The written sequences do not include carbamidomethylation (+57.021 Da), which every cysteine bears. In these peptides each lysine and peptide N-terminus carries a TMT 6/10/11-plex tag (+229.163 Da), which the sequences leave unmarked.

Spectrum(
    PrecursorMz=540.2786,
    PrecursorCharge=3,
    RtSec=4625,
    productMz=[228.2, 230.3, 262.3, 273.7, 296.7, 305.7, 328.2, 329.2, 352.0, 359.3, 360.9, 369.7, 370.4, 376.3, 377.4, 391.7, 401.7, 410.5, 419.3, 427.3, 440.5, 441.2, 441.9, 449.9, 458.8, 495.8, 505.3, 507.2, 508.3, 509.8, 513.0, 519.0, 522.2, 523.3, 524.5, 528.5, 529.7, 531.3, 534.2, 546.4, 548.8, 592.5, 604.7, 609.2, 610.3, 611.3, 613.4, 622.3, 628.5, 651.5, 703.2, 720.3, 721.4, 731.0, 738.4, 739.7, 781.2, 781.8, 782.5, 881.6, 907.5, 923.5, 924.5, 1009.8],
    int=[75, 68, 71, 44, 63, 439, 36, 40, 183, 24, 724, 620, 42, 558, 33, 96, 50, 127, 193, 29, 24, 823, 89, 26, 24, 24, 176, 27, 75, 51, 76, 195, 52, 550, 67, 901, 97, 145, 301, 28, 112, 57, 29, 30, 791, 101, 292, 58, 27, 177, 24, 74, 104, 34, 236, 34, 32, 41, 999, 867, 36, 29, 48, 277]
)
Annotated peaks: 305.7 (y3(2+)) | 369.7 (y4(2+)) | 376.3 (y1) | 377.4 (y1+i) | 391.7 (b4(2+)) | 410.5 (y5-H2O(2+)) | 419.3 (y5(2+)) | 441.2 (b5(2+)) | 505.3 (b6(2+) or y2-H2O) | 522.2 (b2) | 523.3 (y2) | 548.8 (b7(2+)) | 592.5 (y3-H2O) | 610.3 (y3) | 611.3 (y3+i) | 613.4 (b8-H2O(2+)) | 651.5 (b3) | 721.4 (y4-NH3) | 738.4 (y4) | 782.5 (b4) | 881.6 (b5) | 1009.8 (b6)
Likeliest peptide: YEEMVQSM[Oxidation]K (99%)
Modified residues: oxidation on M8; Precursor mass error: -0.5 ppm; Share of listed intensity explained: 65%; Cleavages seen: 7 of 8; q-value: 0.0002; Species: Paratrimastix pyriformis; Order taken from the database: Y1-E2

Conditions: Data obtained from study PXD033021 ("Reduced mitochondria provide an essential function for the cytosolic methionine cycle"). Sample: Paratrimastix pyriformis. Cleavage enzyme: trypsin. MS/MS on Orbitrap Fusion, fragmentation by CID. MS2 resolution: low (0.5 m/z tolerance).